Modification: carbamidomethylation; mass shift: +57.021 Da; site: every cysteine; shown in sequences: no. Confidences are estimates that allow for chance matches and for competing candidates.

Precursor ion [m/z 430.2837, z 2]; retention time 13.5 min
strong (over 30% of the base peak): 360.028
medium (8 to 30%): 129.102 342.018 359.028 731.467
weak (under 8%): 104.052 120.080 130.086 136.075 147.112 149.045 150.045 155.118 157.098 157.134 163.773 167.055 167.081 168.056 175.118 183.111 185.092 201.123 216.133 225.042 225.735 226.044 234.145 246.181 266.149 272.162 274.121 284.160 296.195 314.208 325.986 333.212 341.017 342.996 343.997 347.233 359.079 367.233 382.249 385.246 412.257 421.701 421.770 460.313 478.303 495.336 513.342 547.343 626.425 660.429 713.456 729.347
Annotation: 147.112 [y1 +K], 234.145 [y2 +S], 347.233 [y3 +L], 460.313 [y4 +L], 547.343 [y5 +S], 660.429 [y6 +I], 731.467 [y7 +A], 513.342 [b5], 626.425 [b6 +L], 713.456 [b7 +S], 129.102 [y1-H2O], 130.086 [y1-NH3], 216.133 [y2-H2O], 183.111 [b2-NH3], 296.195 [b3-NH3], 382.249 [b4-H2O], 495.336 [b5-H2O], 421.770 [p-NH3++]
Interpretation: KAISLLSK
P(correct): 0.99
Next best: n/a
Modified residues: none | Chemical formula: C39H74N10O11 | Calculated monoisotopic mass: 858.5539 Da | Mass error: -1.2 ppm | Backbone bonds with an ion: 7 of 7 | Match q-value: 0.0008 | Source protein: Damage-control phosphatase ARMT1 (ARMT1, Q9H993) | Protein positions: 57-64 | Order taken from the database: none

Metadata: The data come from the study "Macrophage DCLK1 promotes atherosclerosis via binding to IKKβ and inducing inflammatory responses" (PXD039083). The sample comes from Homo sapiens. Lysates of 293T cells transfected with Flag-DCLK1 were immunoprecipitated with anti-Flag antibody or control IgG on Protein A+G agarose; LC-MS/MS on Q Exactive Plus. Experimental condition: strain: HEK293T; material: cell lysate immunoprecipitate; genotype: Flag-DCLK1 overexpression; extract: co-immunoprecipitation. Digestion: trypsin. Acquisition: HCD on Q Exactive Plus.